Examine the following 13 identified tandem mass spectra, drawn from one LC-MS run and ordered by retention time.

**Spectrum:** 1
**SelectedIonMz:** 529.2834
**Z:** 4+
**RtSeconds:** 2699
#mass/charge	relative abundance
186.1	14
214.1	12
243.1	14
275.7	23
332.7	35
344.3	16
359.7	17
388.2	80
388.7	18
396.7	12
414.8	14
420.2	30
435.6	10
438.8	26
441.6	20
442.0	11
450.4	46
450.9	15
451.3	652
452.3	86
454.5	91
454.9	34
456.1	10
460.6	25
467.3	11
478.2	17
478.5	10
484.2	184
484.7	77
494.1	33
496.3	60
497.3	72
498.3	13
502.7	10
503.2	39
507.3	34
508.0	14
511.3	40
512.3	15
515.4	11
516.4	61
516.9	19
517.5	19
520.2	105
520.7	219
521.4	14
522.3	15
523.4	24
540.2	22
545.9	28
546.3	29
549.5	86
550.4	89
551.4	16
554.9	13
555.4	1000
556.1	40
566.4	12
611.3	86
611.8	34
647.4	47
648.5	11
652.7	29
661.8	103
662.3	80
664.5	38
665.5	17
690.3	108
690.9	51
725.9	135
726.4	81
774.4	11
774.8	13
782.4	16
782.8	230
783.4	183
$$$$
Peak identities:
m/z 451.3: y1 +K[+304.2071]
m/z 550.4: y2 +V
m/z 275.7: y2++
m/z 664.5: y3 +N
m/z 332.7: y3++
m/z 611.3: b10++
m/z 661.8: b11++ +T
m/z 690.3: b12++ +G
m/z 725.9: b13++ +A
m/z 782.8: b14++ +N
m/z 647.4: y3-NH3
m/z 520.7: b9-H2O++
m/z 452.3: y1 M+1
m/z 551.4: y2 M+1
m/z 648.5: y3-NH3 M+1
m/z 665.5: y3 M+1
First choice: [+304.2071]-GGSHGGATEYTGANVK[+304.2071], 99%
Calculated monoisotopic mass: 2113.1049 Da | Cleavages seen: 6 of 15 | Observed mass: 2113.104 Da

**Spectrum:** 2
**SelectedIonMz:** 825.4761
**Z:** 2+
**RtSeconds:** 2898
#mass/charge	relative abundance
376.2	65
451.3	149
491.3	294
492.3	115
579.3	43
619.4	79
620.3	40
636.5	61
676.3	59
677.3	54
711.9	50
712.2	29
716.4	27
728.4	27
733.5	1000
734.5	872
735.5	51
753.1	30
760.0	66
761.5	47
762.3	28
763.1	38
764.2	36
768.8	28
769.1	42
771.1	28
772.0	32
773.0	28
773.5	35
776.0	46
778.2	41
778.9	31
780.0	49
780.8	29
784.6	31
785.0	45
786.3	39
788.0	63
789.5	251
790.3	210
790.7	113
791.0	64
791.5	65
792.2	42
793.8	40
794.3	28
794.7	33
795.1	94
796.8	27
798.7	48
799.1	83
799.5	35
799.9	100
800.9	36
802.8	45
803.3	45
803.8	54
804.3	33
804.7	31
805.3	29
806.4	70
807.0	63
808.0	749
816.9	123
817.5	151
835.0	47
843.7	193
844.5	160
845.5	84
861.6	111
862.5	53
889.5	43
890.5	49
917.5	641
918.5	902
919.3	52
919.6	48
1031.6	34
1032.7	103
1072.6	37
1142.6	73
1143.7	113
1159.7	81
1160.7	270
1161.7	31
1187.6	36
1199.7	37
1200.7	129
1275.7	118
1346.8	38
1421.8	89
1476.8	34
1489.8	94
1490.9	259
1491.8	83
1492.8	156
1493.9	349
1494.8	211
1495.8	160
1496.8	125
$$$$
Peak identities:
m/z 451.3: y1 +K[+304.2071]
m/z 579.3: y2 +Q
m/z 636.5: y3 +G
m/z 733.5: y4 +P
m/z 861.6: y5 +Q
m/z 1031.6: y7 +GL
m/z 1159.7: y8 +Q
m/z 376.2: b1 +[+304.2071]-A
m/z 491.3: b2 +D
m/z 676.3: b4 +QG
m/z 789.5: b5 +L
m/z 917.5: b6 +Q
m/z 1199.7: b9 +PGQ
m/z 716.4: y4-NH3
m/z 844.5: y5-NH3
m/z 1142.6: y8-NH3
m/z 761.5: a5
m/z 889.5: a6
m/z 492.3: b2 M+1
m/z 845.5: y5-NH3 M+1
m/z 862.5: y5 M+1
First choice: [+304.2071]-ADQGLQPGQK[+304.2071], 99%
Calculated monoisotopic mass: 1648.9394 Da | Cleavages seen: 9 of 9 | Observed mass: 1648.938 Da

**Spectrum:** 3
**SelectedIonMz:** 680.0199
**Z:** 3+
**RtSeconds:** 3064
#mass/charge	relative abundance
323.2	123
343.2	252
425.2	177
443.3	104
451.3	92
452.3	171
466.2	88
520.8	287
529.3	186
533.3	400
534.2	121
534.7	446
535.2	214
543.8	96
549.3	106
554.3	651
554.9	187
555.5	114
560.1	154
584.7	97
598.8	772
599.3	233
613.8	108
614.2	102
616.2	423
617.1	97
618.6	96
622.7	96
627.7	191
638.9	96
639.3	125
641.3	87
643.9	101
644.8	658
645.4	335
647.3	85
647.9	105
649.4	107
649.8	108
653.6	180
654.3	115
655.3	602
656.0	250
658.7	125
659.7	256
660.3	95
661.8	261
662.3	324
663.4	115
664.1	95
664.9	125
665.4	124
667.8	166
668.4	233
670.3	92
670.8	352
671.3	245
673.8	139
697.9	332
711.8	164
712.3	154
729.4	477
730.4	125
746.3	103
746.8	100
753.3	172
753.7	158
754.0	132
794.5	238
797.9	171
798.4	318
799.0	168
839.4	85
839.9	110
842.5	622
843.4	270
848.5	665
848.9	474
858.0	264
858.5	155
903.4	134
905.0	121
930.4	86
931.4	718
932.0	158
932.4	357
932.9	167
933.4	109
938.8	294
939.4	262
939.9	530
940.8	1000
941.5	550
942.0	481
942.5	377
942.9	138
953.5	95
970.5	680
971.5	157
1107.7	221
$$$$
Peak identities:
m/z 343.2: y3 +PAR
m/z 529.3: y5 +GE
m/z 616.2: y6 +S
m/z 729.4: y7 +L
m/z 842.5: y8 +L
m/z 970.5: y9 +Q
m/z 1107.7: y10 +H
m/z 554.3: y10++
m/z 753.3: y13++ +C[+57.0215]TH
m/z 533.3: b2 +[+304.2071]-LD
m/z 794.5: b4 +C[+57.0215]T
m/z 931.4: b5 +H
m/z 534.7: b6++ +H
m/z 598.8: b7++ +Q
m/z 655.3: b8++ +L
m/z 848.5: b12++
m/z 665.4: a3
m/z 534.2: b2 M+1
m/z 617.1: y6 M+1
m/z 730.4: y7 M+1
m/z 843.4: y8 M+1
m/z 971.5: y9 M+1
First choice: [+304.2071]-LDC[+57.0215]THHQLLSGEPAR, 99%
Calculated monoisotopic mass: 2037.0386 Da | Cleavages seen: 9 of 14 | Observed mass: 2037.038 Da

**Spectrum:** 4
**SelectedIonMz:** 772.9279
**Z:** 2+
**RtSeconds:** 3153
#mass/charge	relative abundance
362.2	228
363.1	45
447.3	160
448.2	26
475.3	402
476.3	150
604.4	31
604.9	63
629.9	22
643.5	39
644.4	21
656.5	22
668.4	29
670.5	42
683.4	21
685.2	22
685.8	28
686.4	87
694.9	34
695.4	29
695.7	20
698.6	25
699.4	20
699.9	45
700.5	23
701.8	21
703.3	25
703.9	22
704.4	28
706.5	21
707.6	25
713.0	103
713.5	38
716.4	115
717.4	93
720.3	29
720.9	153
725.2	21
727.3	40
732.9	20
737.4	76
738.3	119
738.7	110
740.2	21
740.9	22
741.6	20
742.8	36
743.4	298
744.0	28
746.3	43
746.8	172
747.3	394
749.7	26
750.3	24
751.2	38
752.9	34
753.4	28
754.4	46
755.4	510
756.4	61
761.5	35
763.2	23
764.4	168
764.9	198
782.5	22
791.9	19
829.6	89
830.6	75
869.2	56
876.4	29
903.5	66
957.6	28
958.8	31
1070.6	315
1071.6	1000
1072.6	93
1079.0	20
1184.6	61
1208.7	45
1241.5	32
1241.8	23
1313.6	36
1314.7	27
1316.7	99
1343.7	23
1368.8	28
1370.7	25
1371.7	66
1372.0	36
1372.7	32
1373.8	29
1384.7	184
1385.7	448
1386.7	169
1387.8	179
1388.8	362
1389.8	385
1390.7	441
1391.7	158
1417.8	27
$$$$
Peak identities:
m/z 716.4: y5
m/z 1070.6: y9
m/z 362.2: b1 +[+304.2071]-G
m/z 643.5: b4 +LPA
m/z 700.5: b5 +G
m/z 829.6: b6 +E
m/z 957.6: b7 +Q
m/z 1370.7: b10 +IHY
m/z 699.4: y5-NH3
m/z 447.3: a2
m/z 475.3: b2 or y3
m/z 363.1: b1 M+1
m/z 644.4: b4 M+1
First choice: [+304.2071]-GLPAGEQIHYR, 90%
Calculated monoisotopic mass: 1543.8432 Da | Cleavages seen: 7 of 10 | Observed mass: 1543.841 Da

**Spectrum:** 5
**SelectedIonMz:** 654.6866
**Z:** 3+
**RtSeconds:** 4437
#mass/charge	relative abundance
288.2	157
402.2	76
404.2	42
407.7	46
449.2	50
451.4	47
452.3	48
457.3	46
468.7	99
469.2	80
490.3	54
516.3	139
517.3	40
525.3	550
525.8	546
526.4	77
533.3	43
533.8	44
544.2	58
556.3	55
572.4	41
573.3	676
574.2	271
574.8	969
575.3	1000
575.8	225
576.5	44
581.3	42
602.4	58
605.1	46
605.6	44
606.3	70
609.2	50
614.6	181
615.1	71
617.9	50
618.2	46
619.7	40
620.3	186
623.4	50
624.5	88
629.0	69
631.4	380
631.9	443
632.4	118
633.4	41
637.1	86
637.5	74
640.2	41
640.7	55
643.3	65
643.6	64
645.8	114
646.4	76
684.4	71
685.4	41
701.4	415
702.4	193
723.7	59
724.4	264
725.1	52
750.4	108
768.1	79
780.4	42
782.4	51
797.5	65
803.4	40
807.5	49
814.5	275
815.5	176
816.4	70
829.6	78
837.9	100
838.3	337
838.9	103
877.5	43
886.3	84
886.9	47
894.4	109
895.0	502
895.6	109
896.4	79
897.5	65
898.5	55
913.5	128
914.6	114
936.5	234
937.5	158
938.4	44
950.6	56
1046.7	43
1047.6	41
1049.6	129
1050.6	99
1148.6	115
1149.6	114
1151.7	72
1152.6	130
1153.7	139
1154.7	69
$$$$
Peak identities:
m/z 288.2: y2 +IR
m/z 402.2: y3 +N
m/z 516.3: y4 +N
m/z 573.3: y5 +G
m/z 701.4: y6 +Q
m/z 814.5: y7 +L
m/z 407.7: y7++
m/z 913.5: y8 +V
m/z 457.3: y8++
m/z 750.4: b4
m/z 807.5: b5 +G
m/z 936.5: b6 +E
m/z 468.7: b6++
m/z 1049.6: b7 +I
m/z 525.3: b7++
m/z 1148.6: b8 +V
m/z 575.3: b8++
m/z 631.4: b9++ +L
m/z 724.4: b11++ +QG
m/z 838.3: b13++ +NN
m/z 894.4: b14++ +I
m/z 556.3: y5-NH3
m/z 684.4: y6-NH3
m/z 517.3: y4 M+1
m/z 574.2: y5 M+1
m/z 685.4: y6-NH3 M+1
m/z 702.4: y6 M+1
m/z 815.5: y7 M+1
m/z 937.5: b6 M+1
m/z 1050.6: b7 M+1
First choice: [+304.2071]-AC[+57.0215]DVGEIVLQGNNIR, 99%
Calculated monoisotopic mass: 1961.0325 Da | Cleavages seen: 11 of 14 | Observed mass: 1961.038 Da

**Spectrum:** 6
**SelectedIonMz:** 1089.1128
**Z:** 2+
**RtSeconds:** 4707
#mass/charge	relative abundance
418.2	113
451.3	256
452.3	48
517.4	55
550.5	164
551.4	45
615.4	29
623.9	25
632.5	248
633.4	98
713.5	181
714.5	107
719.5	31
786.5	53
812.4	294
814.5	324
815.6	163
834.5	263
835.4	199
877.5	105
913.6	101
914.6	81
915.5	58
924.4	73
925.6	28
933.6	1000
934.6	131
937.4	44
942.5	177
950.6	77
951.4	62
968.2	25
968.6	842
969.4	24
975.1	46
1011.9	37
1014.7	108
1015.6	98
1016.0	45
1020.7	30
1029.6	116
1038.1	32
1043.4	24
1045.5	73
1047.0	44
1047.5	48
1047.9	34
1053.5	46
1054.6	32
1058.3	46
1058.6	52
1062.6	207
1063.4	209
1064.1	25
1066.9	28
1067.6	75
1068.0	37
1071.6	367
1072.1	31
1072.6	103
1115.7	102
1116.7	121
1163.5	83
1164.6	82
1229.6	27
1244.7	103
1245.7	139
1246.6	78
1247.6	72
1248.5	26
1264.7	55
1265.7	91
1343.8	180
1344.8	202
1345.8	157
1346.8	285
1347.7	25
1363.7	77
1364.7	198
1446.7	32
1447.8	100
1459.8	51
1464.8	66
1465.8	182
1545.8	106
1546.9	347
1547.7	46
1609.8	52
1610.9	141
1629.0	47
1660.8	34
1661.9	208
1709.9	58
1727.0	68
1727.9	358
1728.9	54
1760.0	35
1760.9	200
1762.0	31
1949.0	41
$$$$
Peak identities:
m/z 451.3: y1 +K[+304.2071]
m/z 550.5: y2 +V
m/z 713.5: y3 +Y
m/z 814.5: y4 +T
m/z 913.6: y5 +V
m/z 1014.7: y6 +T
m/z 1115.7: y7 +T
m/z 1244.7: y8 +E
m/z 1343.8: y9 +V
m/z 1545.8: y11 +SD
m/z 1660.8: y12 +D
m/z 1760.0: y13 +V
m/z 418.2: b1 +[+304.2071]-L
m/z 517.4: b2 +V
m/z 632.5: b3 +D
m/z 719.5: b4 +S
m/z 834.5: b5 +D
m/z 933.6: b6 +V
m/z 1062.6: b7 +E
m/z 1163.5: b8 +T
m/z 1264.7: b9 +T
m/z 1363.7: b10 +V
m/z 1464.8: b11 +T
m/z 1727.0: b13 +YV
m/z 615.4: b3-NH3
m/z 1446.7: b11-H2O
m/z 1609.8: b12-H2O
m/z 1709.9: b13-NH3
m/z 452.3: y1 M+1
m/z 551.4: y2 M+1
m/z 633.4: b3 M+1
m/z 714.5: y3 M+1
m/z 815.6: y4 M+1
m/z 934.6: b6 M+1
First choice: [+304.2071]-LVDSDVETTVTYVK[+304.2071], 99%
Calculated monoisotopic mass: 2176.2124 Da | Cleavages seen: 13 of 13 | Observed mass: 2176.211 Da

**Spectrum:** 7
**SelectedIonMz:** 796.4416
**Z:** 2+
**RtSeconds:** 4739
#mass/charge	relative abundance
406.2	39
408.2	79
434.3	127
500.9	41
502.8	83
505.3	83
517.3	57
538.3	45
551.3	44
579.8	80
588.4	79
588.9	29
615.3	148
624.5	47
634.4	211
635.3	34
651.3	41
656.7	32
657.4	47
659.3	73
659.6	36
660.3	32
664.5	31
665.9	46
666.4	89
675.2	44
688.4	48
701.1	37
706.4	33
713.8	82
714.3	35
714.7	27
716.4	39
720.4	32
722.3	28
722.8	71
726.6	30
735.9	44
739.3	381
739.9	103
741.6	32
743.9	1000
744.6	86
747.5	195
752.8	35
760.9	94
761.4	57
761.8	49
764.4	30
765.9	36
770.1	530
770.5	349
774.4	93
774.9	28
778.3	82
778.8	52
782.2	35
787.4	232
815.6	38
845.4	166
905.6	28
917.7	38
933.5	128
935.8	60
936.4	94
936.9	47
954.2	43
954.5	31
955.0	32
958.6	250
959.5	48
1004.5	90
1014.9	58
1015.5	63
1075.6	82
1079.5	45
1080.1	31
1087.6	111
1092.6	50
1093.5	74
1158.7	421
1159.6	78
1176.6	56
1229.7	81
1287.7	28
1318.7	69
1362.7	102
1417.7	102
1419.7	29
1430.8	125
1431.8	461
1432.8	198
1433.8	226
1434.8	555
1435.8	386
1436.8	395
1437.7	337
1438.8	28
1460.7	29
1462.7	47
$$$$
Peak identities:
m/z 517.3: y5
m/z 588.4: y6 +A
m/z 845.4: y8 +WA
m/z 958.6: y9 +L
m/z 1087.6: y10 +E
m/z 1158.7: y11 +A
m/z 579.8: y11++
m/z 434.3: b1 +[+304.2071]-E
m/z 505.3: b2 +A
m/z 634.4: b3 +E
m/z 747.5: b4 +L
m/z 933.5: b5 +W
m/z 1004.5: b6 +A
m/z 1075.6: b7 +A
m/z 1176.6: b8 +T
m/z 1318.7: b10 +AA
m/z 1417.7: b11 +V
m/z 1229.7: b9-H2O
m/z 406.2: a1
m/z 905.6: a5
m/z 787.4: parent-H2O++
m/z 635.3: b3 M+1
m/z 959.5: y9 M+1
m/z 1159.6: y11 M+1
First choice: [+304.2071]-EAELWAATAAVR, 99%
Calculated monoisotopic mass: 1590.8690 Da | Cleavages seen: 10 of 11 | Observed mass: 1590.869 Da

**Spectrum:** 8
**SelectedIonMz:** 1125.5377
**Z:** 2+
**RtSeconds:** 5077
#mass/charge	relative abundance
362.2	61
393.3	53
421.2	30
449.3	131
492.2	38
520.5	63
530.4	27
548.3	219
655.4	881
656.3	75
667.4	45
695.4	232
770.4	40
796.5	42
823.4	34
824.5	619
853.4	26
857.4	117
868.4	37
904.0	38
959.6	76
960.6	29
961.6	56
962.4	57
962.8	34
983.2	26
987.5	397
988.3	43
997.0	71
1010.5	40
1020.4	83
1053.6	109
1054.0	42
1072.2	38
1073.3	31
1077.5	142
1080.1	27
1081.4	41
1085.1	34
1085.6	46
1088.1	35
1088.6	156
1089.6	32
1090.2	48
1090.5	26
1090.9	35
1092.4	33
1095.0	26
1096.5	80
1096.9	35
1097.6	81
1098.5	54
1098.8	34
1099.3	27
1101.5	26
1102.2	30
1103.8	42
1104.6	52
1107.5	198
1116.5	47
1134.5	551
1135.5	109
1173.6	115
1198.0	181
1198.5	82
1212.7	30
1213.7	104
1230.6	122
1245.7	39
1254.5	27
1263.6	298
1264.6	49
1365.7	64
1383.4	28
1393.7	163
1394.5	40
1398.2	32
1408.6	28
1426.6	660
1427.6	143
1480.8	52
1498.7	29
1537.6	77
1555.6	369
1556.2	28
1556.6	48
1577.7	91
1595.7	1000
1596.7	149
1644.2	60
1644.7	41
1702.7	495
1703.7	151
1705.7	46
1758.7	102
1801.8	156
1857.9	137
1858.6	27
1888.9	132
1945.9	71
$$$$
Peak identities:
m/z 393.3: y3 +FAR
m/z 492.2: y4 +V
m/z 655.4: y5 +Y
m/z 770.4: y6 +D
m/z 857.4: y7 +S
m/z 1020.4: y8 +Y
m/z 1077.5: y9 +G
m/z 1134.5: y10 +G
m/z 1263.6: y11 +E
m/z 1426.6: y12 +Y
m/z 1555.6: y13 +E
m/z 1702.7: y14 +F
m/z 1801.8: y15 +V
m/z 1888.9: y16 +S
m/z 362.2: b1 +[+304.2071]-G
m/z 449.3: b2 +S
m/z 548.3: b3 +V
m/z 695.4: b4 +F
m/z 824.5: b5 +E
m/z 987.5: b6 +Y
m/z 1173.6: b8 +EG
m/z 1230.6: b9 +G
m/z 1393.7: b10 +Y
m/z 1480.8: b11 +S
m/z 1595.7: b12 +D
m/z 1758.7: b13 +Y
m/z 1857.9: b14 +V
m/z 1408.6: y12-H2O
m/z 1537.6: y13-H2O
m/z 1212.7: b9-H2O
m/z 1577.7: b12-H2O
m/z 421.2: a2
m/z 520.5: a3
m/z 667.4: a4
m/z 796.5: a5
m/z 959.6: a6
m/z 1088.6: a7
m/z 1365.7: a10
m/z 656.3: y5 M+1
m/z 988.3: b6 M+1
m/z 1135.5: y10 M+1
m/z 1264.6: y11 M+1
m/z 1394.5: b10 M+1
m/z 1427.6: y12 M+1
m/z 1596.7: b12 M+1
m/z 1703.7: y14 M+1
First choice: [+304.2071]-GSVFEYEGGYSDYVFAR, 99%
Calculated monoisotopic mass: 2249.0602 Da | Cleavages seen: 14 of 16 | Observed mass: 2249.061 Da

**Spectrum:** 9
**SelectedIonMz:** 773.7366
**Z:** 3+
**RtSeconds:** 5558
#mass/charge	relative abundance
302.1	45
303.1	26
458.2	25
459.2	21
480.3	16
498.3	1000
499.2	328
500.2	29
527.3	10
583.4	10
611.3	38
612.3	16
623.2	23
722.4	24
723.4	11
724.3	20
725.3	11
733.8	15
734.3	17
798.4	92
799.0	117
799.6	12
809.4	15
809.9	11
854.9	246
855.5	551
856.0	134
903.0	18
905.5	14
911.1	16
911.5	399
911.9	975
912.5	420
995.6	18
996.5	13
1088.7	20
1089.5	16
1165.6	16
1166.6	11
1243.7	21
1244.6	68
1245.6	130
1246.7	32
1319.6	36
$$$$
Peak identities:
m/z 498.3: y4
m/z 611.3: y5 +I
m/z 724.3: y6 +L
m/z 722.4: b5
m/z 1165.6: b9
m/z 798.4: b13++
m/z 854.9: b14++ +L
m/z 911.9: b15++ +I
m/z 499.2: y4 M+1
m/z 612.3: y5 M+1
m/z 723.4: b5 M+1
m/z 725.3: y6 M+1
m/z 1166.6: b9 M+1
First choice: [+304.2071]-AGFAASWGIDDAELIPPER, 90%
Calculated monoisotopic mass: 2318.1868 Da | Cleavages seen: 5 of 18 | Observed mass: 2318.188 Da

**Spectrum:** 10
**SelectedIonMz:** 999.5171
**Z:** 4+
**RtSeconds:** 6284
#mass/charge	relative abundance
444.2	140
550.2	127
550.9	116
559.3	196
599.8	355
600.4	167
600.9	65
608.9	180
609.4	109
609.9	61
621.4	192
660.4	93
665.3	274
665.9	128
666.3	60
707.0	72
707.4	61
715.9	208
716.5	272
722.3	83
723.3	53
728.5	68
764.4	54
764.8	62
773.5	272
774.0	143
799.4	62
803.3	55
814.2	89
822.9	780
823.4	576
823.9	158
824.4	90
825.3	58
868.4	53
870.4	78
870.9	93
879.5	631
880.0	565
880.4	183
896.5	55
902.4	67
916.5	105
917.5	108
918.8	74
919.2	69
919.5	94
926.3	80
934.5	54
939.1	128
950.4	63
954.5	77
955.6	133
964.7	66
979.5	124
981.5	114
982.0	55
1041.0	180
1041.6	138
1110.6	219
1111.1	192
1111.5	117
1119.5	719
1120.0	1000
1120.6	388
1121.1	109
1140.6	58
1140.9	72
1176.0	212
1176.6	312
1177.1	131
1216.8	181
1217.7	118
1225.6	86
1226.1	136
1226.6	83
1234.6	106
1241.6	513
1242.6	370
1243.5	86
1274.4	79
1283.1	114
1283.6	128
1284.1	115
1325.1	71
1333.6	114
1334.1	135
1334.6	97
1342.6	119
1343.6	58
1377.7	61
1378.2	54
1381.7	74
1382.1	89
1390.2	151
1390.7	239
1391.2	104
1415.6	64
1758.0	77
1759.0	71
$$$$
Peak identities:
m/z 444.2: y4
m/z 559.3: y5 +D
m/z 722.3: y6 +Y
m/z 823.4: y7 +T
m/z 1241.6: y11
m/z 621.4: y11++
m/z 1342.6: y12 +T
m/z 707.4: y13++ +A
m/z 1120.0: y21++
m/z 1176.6: y22++ +L
m/z 1225.6: y23++ +V
m/z 1334.1: y25++ +TD
m/z 1390.7: y26++ +L
m/z 660.4: b4
m/z 773.5: b5 +L
m/z 902.4: b6 +E
m/z 1758.0: b14
m/z 879.5: b14++
m/z 1110.6: y21-H2O++
m/z 1216.8: b9 or y23-H2O++
m/z 1242.6: y11 M+1
m/z 1343.6: y12 M+1
m/z 1759.0: b14 M+1
First choice: [+304.2071]-GNLALENTVLTDVLPEGVDLVDATPTGYTYDPATR, 99%
Calculated monoisotopic mass: 3994.0384 Da | Cleavages seen: 15 of 34 | Observed mass: 3994.039 Da

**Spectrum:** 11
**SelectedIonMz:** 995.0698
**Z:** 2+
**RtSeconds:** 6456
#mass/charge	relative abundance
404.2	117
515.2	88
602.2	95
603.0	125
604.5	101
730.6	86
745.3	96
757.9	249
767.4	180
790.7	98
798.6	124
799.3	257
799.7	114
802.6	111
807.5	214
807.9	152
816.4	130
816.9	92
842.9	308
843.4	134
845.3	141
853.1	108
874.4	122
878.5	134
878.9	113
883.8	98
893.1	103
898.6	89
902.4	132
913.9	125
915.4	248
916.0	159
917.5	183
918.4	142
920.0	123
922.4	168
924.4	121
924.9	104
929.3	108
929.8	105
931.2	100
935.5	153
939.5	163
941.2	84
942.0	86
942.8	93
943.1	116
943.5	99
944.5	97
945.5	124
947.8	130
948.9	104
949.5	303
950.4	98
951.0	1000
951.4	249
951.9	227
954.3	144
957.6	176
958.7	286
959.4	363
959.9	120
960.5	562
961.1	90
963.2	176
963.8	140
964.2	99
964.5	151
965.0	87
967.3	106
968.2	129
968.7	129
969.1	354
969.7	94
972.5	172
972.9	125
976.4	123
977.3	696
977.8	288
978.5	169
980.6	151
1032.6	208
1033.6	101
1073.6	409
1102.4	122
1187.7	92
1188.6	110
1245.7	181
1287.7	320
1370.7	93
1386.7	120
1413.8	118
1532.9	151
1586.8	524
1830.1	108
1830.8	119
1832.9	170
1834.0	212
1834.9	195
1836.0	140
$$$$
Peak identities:
m/z 745.3: y6
m/z 957.6: y8 +IV
m/z 1187.7: y10 +DD
m/z 404.2: b1 +[+304.2071]-V
m/z 604.5: b3 +SL
m/z 802.6: b5 +VV
m/z 917.5: b6 +D
m/z 1032.6: b7 +D
m/z 1033.6: b7 M+1
First choice: [+304.2071]-VSLVVDDIVSVTPWR, 90%
Calculated monoisotopic mass: 1988.1267 Da | Cleavages seen: 6 of 14 | Observed mass: 1988.125 Da

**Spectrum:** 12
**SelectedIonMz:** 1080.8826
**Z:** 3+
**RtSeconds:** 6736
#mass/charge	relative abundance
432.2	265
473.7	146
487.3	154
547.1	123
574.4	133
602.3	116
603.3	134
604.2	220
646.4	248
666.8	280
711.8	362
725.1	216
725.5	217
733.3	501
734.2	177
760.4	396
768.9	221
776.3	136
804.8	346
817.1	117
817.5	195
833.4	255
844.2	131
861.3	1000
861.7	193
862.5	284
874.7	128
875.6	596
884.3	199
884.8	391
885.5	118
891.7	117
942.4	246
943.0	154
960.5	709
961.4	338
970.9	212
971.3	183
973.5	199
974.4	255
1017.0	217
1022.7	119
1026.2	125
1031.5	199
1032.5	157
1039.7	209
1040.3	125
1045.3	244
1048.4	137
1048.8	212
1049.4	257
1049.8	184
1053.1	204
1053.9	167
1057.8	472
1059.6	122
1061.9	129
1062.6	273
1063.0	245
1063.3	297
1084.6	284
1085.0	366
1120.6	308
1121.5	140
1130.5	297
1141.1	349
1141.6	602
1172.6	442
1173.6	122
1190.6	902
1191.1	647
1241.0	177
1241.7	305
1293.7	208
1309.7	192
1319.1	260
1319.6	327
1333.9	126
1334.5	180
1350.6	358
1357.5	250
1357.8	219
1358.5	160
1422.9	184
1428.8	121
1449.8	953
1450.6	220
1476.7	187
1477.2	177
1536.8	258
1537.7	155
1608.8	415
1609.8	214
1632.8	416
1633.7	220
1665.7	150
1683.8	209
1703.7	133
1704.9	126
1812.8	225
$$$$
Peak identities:
m/z 574.4: y6
m/z 760.4: y7 +W
m/z 1031.5: y10 +DGV
m/z 1130.5: y11 +V
m/z 1293.7: y12 +Y
m/z 768.9: y14++ +EI
m/z 1632.8: y15 +P
m/z 817.1: y15++
m/z 1040.3: y19++
m/z 875.6: b6
m/z 1422.9: b11
m/z 1608.8: b13 +DA
m/z 974.4: b16++ +PEI
m/z 1334.5: b22++
m/z 1477.2: b26++
m/z 1032.5: y10 M+1
m/z 1609.8: b13 M+1
m/z 1633.7: y15 M+1
First choice: [+304.2071]-SDVAVVAESFIDAPEIYVDGVWGDGGLR, 90%
Calculated monoisotopic mass: 3239.6311 Da | Cleavages seen: 11 of 27 | Observed mass: 3239.626 Da

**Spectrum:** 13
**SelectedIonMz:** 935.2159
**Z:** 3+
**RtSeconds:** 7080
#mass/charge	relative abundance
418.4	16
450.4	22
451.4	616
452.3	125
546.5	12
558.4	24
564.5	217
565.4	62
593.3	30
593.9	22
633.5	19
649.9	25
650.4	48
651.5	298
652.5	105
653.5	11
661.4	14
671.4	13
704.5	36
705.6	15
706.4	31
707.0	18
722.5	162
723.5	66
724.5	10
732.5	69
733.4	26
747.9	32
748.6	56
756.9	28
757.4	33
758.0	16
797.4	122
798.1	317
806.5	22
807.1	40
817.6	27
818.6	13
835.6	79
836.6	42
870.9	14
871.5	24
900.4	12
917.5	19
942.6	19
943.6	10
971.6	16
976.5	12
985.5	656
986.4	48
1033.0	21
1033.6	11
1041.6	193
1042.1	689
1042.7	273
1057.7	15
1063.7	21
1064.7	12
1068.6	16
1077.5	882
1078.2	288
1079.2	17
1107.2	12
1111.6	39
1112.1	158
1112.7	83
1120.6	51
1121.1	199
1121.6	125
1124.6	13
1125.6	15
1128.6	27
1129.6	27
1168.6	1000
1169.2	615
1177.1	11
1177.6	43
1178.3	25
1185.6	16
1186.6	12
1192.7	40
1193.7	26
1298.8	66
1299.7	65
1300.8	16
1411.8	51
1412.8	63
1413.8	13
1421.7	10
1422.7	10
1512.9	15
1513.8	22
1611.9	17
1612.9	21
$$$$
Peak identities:
m/z 451.4: y1 +K[+304.2071]
m/z 564.5: y2 +I
m/z 651.5: y3 +S
m/z 722.5: y4 +A
m/z 835.6: y5 +I
m/z 1063.7: y7 +DI
m/z 1192.7: y8 +E
m/z 732.5: b5
m/z 1128.6: b9
m/z 1298.8: b11 +GI
m/z 649.9: b11++
m/z 1411.8: b12 +L
m/z 706.4: b12++
m/z 1512.9: b13 +T
m/z 756.9: b13++
m/z 806.5: b14++ +V
m/z 985.5: b17++ +EDI
m/z 1041.6: b18++ +I
m/z 1077.5: b19++ +A
m/z 817.6: y5-H2O
m/z 747.9: b13-H2O++
m/z 797.4: b14-H2O++
m/z 1112.1: b20-H2O++ or b20-NH3++
m/z 452.3: y1 M+1
m/z 565.4: y2 M+1
m/z 652.5: y3 M+1
m/z 723.5: y4 M+1
m/z 733.4: b5 M+1
m/z 818.6: y5-H2O M+1
m/z 836.6: y5 M+1
m/z 1064.7: y7 M+1
m/z 1299.7: b11 M+1
First choice: [+304.2071]-LGADAPLDAGILTVEDIIASIK[+304.2071], 99%
Calculated monoisotopic mass: 2802.6240 Da | Cleavages seen: 12 of 21 | Observed mass: 2802.626 Da

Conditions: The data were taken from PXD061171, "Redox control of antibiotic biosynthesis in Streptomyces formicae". Source organism: Streptomyces formicae. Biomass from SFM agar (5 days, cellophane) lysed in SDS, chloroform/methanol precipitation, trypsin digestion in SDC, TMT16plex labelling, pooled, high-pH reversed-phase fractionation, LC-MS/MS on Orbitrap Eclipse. Recorded for this sample: material: whole-cell biomass; medium: SFM agar; time: 5 days growth. Proteolysis: trypsin. Recorded with CID fragmentation (instrument: Orbitrap Eclipse). Expect fragment mass errors of up to 0.5 m/z.